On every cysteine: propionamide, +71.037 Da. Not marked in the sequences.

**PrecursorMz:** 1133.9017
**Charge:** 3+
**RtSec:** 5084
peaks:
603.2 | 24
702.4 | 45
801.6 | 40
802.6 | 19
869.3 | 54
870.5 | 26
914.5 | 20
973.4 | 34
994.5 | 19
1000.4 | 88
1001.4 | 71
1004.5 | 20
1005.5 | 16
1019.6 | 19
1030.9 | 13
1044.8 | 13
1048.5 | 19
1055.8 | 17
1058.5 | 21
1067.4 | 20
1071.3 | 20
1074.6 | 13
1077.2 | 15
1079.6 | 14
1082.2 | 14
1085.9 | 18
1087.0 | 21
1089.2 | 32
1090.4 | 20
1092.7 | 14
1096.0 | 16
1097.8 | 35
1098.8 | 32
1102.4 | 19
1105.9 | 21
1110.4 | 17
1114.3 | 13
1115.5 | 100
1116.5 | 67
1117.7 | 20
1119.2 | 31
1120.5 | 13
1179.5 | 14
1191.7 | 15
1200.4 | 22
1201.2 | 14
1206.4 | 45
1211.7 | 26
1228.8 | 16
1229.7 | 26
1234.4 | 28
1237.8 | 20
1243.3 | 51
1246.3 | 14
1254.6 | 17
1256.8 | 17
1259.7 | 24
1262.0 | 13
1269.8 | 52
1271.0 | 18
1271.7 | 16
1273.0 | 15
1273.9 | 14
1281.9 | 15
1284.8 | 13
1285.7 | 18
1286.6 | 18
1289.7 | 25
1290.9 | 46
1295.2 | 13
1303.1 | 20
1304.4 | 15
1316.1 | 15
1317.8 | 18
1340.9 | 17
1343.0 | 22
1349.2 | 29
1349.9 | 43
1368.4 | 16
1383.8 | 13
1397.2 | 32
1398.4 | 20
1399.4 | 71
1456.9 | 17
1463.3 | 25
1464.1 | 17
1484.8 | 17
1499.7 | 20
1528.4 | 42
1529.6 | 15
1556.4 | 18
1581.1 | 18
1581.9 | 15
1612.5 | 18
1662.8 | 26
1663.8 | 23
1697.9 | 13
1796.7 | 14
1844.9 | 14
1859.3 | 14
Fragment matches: y_5 at 603.2; y_6 at 702.4; y_7 at 801.6; y_7 iso1 at 802.6; b_8 at 869.3; y_8 at 914.5; b_9 at 1000.4; b_20-H2O^2 at 1077.2; y_10 at 1115.5; y_10 iso1 at 1116.5; y_22^2 at 1200.4; y_11 at 1228.8; b_23^2 at 1243.3; b_24-H2O^2 at 1290.9; b_25^2 at 1349.2; y_13 at 1456.9; b_27^2 at 1463.3; b_29^2 at 1556.4
Putative peptide: LPEGIEMVMPGDNVTMEVDLINSIVVEEGLR selected as M+1 [moderate, 80%]

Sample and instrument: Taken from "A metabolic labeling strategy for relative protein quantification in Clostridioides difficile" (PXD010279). Sample from Clostridioides difficile 630. Recorded for this sample: strain: 630Δerm; material: cells; extract: cytosolic protein fraction; medium: brain heart infusion (BHI) complex medium; time: late exponential phase; internal standard: 15N-labelled cells grown on 15N-CDCM. The peptides come from proteins digested with trypsin. The spectra come from LTQ Orbitrap Velos, and fragmentation was by CID. Expect fragment mass errors of up to 0.5 m/z.